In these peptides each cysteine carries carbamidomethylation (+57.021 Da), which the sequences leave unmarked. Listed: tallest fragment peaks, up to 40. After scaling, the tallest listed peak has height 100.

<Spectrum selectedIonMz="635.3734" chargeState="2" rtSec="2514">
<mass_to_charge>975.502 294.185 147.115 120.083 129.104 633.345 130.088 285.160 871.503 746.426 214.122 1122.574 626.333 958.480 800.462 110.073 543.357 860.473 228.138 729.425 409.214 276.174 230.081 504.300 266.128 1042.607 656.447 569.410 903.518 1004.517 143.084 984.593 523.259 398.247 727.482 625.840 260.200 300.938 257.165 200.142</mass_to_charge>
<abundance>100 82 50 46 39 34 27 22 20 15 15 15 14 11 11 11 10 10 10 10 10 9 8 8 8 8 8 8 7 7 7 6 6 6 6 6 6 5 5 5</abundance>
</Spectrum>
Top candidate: LNSNNASPLVLK, probability 0.95
Share of listed intensity explained: 24%
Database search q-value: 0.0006
Protein: NUDIX domain-containing protein (CNY62_06645, A0A1D2L5I8)
Protein's organism: Brochothrix thermosphacta
Assignments: {"147.115": "y1", "260.200": "y2", "569.410": "y5", "656.447": "y6", "727.482": "y7", "1042.607": "y10", "228.138": "b2", "129.104": "y1-H2O", "130.088": "y1-NH3", "200.142": "a2"}
Apparently also in the isolation window: AAAAIAAGEPLSVK [z=2] - b2 143.084, b3 214.122, b4 285.160, b5 398.247, y5 543.357, y7 729.425, y8 800.462, y9 871.503, y10 984.593

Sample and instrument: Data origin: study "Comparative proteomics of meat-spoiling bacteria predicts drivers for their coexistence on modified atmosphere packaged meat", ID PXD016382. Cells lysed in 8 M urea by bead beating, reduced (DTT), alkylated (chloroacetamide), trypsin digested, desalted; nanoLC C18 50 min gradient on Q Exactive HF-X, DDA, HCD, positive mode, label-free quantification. The protease here was trypsin. MS instrument: Q Exactive HF-X | fragmentation: HCD.